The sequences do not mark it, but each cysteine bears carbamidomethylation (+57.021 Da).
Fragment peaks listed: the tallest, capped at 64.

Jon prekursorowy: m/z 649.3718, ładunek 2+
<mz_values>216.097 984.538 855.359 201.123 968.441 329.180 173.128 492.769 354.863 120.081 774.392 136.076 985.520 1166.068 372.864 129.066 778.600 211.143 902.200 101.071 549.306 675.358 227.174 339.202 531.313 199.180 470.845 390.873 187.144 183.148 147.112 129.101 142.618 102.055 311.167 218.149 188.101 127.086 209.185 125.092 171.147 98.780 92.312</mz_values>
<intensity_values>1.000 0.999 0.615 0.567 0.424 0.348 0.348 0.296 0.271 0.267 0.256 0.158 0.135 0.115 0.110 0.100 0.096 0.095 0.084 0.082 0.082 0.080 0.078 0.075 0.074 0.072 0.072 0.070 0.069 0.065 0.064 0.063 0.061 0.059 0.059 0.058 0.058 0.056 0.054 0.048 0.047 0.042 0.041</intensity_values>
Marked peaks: 147.112 y(1) +K, 531.313 y(5), 774.392 y(7) +QD, 984.538 y(9) +PL, 492.769 y(9)++, 549.306 y(10)++ +I, 201.123 b(2) +SI, 129.101 y(1)-H2O, 173.128 a(2), 339.202 int(PLQ), 101.071 imm(Q)
Possible peptides:
- SIIPLQDTPSVK (strong, 90%)
Modifications: none
Elemental formula: C58H100N14O19
Bonds covered: 5 of 11
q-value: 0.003
Protein: Peptidase M1 leukotriene A4 hydrolase/aminopeptidase C-terminal domain-containing protein (GSPATT00007464001, A0CGV7)
Location: 149-160
Protein's organism: Paramecium tetraurelia
Observed mass: 1296.729 Da
Order not shown by the fragments: S1-I2, P4-L5, Q6-D7, T8-V11

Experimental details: Taxon: Paramecium tetraurelia. The proteins underwent trypsin digestion. Instrument of acquisition: timsTOF Pro 2.